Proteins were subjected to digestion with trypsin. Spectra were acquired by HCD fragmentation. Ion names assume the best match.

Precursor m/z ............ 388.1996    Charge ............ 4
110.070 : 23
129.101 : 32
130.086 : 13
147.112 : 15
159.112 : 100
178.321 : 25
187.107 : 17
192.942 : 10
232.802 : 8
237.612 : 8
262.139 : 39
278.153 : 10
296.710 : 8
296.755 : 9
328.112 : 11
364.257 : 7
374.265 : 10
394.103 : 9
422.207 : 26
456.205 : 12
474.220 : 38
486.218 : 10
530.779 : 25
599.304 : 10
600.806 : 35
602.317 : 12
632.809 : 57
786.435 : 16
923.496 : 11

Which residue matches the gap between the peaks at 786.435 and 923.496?
With a residue mass of 137.059, histidine (H) matches the gap of 137.061.

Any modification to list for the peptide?
Yes, the peptide has oxidation on M5.

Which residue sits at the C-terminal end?
K, lysine.

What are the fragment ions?
110.070: imm H
129.101: y1-H2O
130.086: y1-NH3
147.112: y1
159.112: a2
187.107: b2
237.612: y4++
262.139: y2
328.112: internal PDD
422.207: y11+++
456.205: y4-H2O
474.220: y4
530.779: y9++
600.806: y11-CH4SO++
602.317: y5
632.809: y11++
786.435: y7
923.496: y8

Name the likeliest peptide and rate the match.
VSVGM(ox)HHAIKPDDK (very likely); or VSVGMH(ox)HAIKPDDK (long shot)

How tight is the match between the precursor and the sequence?
Compared with the calculated m/z (388.2002), the error amounts to -1.7 ppm.

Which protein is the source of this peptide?
Pyruvate dehydrogenase E1 component subunit alpha (Rt10032_c17g5882, A0A511KPJ6, Rhodotorula toruloides), residues 110 to 123; it is shared, with other genes numbering 3.